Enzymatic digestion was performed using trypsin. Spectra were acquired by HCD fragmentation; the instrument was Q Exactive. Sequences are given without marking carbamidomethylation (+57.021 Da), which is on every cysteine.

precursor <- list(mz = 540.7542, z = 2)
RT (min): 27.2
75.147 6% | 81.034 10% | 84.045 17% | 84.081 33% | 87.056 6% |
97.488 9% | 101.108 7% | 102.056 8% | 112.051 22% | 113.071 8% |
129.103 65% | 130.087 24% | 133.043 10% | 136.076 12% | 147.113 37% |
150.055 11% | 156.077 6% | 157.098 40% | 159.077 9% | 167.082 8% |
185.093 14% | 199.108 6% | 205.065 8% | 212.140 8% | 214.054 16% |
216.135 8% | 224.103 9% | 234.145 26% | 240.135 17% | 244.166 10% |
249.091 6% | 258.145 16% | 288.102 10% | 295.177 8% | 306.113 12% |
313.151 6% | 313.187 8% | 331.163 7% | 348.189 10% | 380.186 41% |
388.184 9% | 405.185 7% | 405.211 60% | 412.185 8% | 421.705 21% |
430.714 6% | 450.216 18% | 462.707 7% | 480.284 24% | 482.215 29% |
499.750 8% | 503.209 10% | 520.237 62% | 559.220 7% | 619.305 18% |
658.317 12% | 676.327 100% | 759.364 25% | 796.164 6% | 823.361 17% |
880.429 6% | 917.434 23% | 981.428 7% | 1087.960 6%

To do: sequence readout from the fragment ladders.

Precursor (2+) at m/z 540.7542: neutral mass 1079.494 Da.

y series read C-terminus first; origin at water plus a proton (19.018):
y1 147.113: +128.095 = K
y2 234.145: +87.032 = S
y3 348.189: +114.044 = N
y4 405.211: +57.022 = G
y5 520.237: +115.026 = D
y6 619.305: +99.068 = V
y7 676.327: +57.022 = G
y8 823.361: +147.034 = M(+15.99)
y10 981.428: +158.067 = perhaps A + S, or G + T (order unknown)
Mass difference, last y ion to MH+: 99.07 = V

We read the b series from the N-terminus, starting from a proton (1.007):
b 157.098: +156.091 = perhaps R, or G + V (order unknown)
b 258.145: +101.047 = T
b 405.185: +147.040 = M(+15.99)

Given the precursor mass, the b ion at 157.098 and the y ion at 981.428 break bonds that are 57.02 apart: G

VGTM[Oxidation]GVDGNSK matches; calculated mass 1079.492 Da.

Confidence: 99%
What each peak is: 84.081 immonium K-17, 87.056 immonium N, 101.108 immonium K, 129.103 a2, 130.087 y1-17, 147.113 y1, 157.098 b2, 159.077 internal GT, 205.065 internal M[Oxidation]G, 216.135 y2-18, 234.145 y2, 240.135 b3-18, 249.091 internal TM[Oxidation], 258.145 b3, 288.102 internal GTM[Oxidation]-18, 306.113 internal GTM[Oxidation], 331.163 y3-17, 348.189 y3, 380.186 y8-64^2, 388.184 y4-17, 405.185 b4, 405.211 y4, 412.185 y8^2, 462.707 y9^2, 482.215 y10-18^2, 503.209 y5-17, 520.237 y5, 619.305 y6, 658.317 y7-18, 676.327 y7, 759.364 y8-64, 823.361 y8, 917.434 y10-64, 981.428 y10